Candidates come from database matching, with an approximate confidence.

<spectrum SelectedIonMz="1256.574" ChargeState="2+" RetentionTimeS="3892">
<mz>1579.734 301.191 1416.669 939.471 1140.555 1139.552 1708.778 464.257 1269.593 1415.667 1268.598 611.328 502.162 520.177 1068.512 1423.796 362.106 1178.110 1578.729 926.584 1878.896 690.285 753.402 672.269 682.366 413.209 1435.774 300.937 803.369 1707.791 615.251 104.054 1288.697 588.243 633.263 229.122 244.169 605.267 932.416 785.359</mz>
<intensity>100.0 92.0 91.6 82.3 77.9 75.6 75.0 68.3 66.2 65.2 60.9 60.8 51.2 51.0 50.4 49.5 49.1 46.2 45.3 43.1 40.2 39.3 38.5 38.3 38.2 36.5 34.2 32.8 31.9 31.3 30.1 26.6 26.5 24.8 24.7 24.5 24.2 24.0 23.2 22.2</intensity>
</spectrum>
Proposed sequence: AM[+15.9949]DDLKLDYYEAEGEAAFYGPK
Probability: 0.90
Modified residues: oxidation on M2
Chemical formula: C113H162N24O39S
Theoretical neutral mass: 2511.1152 Da
Explained intensity: 40%
Backbone bonds with an ion: 10 of 21
Measured neutral mass: 2511.133 Da
Order not fixed by the main ion series: A1-Y10, G14-E15, P21-K22
Identified fragments: 244.169 y2 | 301.191 y3 | 464.257 y4 | 611.328 y5 | 682.366 y6 | 753.402 y7 | 939.471 y9 | 1068.512 y10 | 1139.552 y11 | 1268.598 y12 | 104.054 immonium M | 1140.555 y11+i | 1269.593 y12+i

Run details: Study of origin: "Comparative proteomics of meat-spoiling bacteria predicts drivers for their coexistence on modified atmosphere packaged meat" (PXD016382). Cells lysed in 8 M urea by bead beating, reduced (DTT), alkylated (chloroacetamide), trypsin digested, desalted; nanoLC C18 50 min gradient on Q Exactive HF-X, DDA, HCD, positive mode, label-free quantification. Experimental condition: material: bacterial cells; medium: meat simulation medium; time: exponential growth phase. Enzyme used for proteolysis: trypsin. MS/MS on Q Exactive HF-X, fragmentation by HCD.